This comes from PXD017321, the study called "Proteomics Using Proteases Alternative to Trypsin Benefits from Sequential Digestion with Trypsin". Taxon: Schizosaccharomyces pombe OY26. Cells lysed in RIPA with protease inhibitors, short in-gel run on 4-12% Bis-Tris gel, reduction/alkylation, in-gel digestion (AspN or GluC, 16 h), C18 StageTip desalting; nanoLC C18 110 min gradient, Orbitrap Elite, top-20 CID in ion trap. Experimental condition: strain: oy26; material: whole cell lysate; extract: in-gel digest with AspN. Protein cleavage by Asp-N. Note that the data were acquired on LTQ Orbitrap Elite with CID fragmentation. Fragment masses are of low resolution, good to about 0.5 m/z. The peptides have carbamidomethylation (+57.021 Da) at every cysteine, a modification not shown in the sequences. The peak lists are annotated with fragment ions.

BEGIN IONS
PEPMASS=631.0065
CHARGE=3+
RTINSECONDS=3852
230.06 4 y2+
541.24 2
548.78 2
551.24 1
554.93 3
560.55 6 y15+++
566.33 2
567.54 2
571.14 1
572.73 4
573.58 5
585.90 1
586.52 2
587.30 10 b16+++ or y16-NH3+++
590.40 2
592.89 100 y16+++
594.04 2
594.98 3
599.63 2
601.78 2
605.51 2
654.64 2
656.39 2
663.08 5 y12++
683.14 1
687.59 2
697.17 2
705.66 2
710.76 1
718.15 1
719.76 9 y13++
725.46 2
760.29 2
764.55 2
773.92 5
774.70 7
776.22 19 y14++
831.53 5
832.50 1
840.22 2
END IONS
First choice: DPKLLGTNRESSLLHPN
Confidence: 90%
Could also be: none found
Formula: C81H135N25O27; Precursor mass error: +0.9 ppm; Share of listed intensity explained: 67%; Bonds covered: 6 of 16; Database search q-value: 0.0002; Organism: Schizosaccharomyces pombe; Neutral mass: 1889.998 Da